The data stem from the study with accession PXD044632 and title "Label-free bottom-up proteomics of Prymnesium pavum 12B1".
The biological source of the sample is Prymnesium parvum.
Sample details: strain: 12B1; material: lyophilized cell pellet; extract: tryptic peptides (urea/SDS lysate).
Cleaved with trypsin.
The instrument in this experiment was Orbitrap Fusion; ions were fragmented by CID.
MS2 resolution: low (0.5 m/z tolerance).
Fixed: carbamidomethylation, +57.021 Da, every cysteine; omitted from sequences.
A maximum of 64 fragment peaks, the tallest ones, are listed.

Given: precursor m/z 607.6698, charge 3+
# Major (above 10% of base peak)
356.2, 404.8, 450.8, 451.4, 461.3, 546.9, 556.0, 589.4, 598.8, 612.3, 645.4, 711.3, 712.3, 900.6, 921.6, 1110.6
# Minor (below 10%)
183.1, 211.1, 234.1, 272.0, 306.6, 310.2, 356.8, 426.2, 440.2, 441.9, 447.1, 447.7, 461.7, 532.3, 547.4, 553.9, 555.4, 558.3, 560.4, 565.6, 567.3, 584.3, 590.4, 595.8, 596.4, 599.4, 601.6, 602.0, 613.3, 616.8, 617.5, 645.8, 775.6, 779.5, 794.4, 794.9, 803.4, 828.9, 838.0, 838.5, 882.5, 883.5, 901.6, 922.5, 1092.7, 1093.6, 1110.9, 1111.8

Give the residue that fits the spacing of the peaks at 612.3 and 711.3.
Difference 99.0, in line with valine (V) (residue mass 99.1).

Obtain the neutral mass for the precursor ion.
1819.988 Da, calculated as (m/z − 1.00728) × 3.

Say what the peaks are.
* 234.1 = y(2)+
* 532.3 = y(5)+
* 589.4 = y(6)+
* 900.6 = y(9)+
* 450.8 = y(9)++
* 1110.6 = y(11)+
* 556.0 = y(11)++
* 426.2 = b(4)+
* 612.3 = b(5)+
* 711.3 = b(6)+
* 356.2 = b(6)++
* 404.8 = b(7)++
* 921.6 = b(8)+
* 461.3 = b(8)++
* 560.4 = b(10)++
* 616.8 = b(11)++
* 645.4 = b(12)++
* 794.4 = b(15)++
* 838.0 = b(16)++
* 882.5 = y(9)-H2O+
* 441.9 = y(9)-H2O++
* 1092.7 = y(11)-H2O+
* 546.9 = y(11)-H2O++
* 584.3 = a(5)+
* 590.4 = y(6)+ isotope
* 613.3 = b(5)+ isotope
* 712.3 = b(6)+ isotope
* 883.5 = y(9)-H2O+ isotope
* 901.6 = y(9)+ isotope
* 922.5 = b(8)+ isotope
* 1093.6 = y(11)-H2O+ isotope

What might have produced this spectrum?
RDPGWVPLPTLGGQLSK
Certainty: 0.99

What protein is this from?
Dynactin subunit 6 (AB1Y20_013688, A0AB34IHC6), residues 252 to 268.